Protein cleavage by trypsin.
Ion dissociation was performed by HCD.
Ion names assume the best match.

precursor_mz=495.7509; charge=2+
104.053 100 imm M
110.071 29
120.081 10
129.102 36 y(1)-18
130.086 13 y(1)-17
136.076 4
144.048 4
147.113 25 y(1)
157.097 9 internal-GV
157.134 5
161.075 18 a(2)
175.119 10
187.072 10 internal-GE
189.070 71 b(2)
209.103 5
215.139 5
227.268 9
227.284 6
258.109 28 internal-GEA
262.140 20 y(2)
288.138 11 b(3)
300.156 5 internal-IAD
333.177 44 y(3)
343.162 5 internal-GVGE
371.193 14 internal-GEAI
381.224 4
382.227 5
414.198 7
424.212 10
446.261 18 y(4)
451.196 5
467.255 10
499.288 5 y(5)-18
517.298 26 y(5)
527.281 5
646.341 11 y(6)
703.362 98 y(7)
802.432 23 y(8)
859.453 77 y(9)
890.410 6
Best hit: MGVGEAIADK (0.99)
Mass error: +2.1 ppm
Observed mass: 989.487 Da
Residues the ladder does not order: none